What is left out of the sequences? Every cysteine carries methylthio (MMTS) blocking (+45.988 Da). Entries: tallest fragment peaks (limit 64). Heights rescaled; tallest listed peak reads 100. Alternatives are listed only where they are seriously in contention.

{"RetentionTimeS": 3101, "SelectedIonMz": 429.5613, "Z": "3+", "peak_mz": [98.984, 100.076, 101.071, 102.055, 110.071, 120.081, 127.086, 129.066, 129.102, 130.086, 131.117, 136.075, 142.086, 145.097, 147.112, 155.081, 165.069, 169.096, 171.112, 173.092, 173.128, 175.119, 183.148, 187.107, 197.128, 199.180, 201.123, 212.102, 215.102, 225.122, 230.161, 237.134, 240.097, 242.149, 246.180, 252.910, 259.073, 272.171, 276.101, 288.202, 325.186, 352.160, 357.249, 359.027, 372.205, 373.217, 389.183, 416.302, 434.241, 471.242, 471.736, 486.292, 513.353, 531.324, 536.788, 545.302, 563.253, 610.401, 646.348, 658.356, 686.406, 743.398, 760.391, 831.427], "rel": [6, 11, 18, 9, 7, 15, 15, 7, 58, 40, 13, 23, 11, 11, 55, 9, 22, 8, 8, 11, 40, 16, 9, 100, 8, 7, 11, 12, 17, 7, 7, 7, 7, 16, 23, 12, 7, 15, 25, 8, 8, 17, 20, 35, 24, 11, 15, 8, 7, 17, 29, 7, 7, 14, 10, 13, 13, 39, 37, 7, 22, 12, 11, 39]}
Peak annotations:
* 147.112 = y_1
* 531.324 = y_4
* 646.348 = y_5
* 760.391 = y_6
* 831.427 = y_7
* 536.788 = y_9^2+
* 215.102 = b_2
* 129.102 = y_1-H2O
* 130.086 = y_1-NH3
* 471.242 = y_8-H2O^2+
* 471.736 = y_8-NH3^2+
* 187.107 = a_2
* 101.071 = Q immonium
Possible sequences:
* DVIQANDDRLK: 0.99
Formula: C53H91N17O20; Calculated mass: 1285.6626 Da; Precursor error: -0.4 ppm; Intensity explained: 39%; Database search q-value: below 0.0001; Source protein: Multisite-specific tRNA:(cytosine-C(5))-methyltransferase (NCL1, P38205); Residues the ladder does not order: D1-V2, I3-Q4, D8-L10

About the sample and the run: Sample species: Saccharomyces cerevisiae. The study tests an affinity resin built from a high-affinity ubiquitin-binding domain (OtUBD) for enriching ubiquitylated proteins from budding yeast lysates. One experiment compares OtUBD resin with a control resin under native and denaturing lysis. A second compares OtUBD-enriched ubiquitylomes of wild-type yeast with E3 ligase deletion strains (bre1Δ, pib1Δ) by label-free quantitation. Sample conditions: material: whole cell lysate, affinity pulldown eluate; medium: YPD; time: mid-exponential phase. The protease used was trypsin. Instrument = Q Exactive.